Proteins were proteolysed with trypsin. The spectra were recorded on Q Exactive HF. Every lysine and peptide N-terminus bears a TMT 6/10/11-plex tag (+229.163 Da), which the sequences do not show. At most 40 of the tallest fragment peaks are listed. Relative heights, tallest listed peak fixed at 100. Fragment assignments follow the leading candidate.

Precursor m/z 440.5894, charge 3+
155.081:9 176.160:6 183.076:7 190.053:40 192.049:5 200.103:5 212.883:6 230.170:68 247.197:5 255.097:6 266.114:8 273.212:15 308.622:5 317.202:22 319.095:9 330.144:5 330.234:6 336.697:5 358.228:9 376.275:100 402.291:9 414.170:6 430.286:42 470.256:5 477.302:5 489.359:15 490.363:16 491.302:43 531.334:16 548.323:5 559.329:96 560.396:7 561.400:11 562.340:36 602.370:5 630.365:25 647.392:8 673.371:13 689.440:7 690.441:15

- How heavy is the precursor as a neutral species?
  Applying (m/z − 1.00728) × 3 yields 1318.746 Da.

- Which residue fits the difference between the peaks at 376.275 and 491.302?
  The residue mass of aspartate (D) is 115.027, which matches the gap of 115.027.

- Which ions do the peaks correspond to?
  376.275 → y1
559.329 → b3
230.170 → tag ion
491.302 → y2
430.286 → b2
562.340 → y3
630.365 → b4
317.202 → b1
531.334 → a3
673.371 → y4-NH3
402.291 → a2
602.370 → a4
200.103 → internal AQ
336.697 → y4-H2O++

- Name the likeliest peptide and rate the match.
  SLEAQADK
Confidence in the match: 99%

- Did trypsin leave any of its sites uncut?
  There are none.

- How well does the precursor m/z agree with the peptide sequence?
  Calculated m/z 440.5906 implies an error of -2.6 ppm.

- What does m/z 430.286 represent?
  Assignment for m/z 430.286: b2, i.e. the first 2 residues (SL), charge 1+.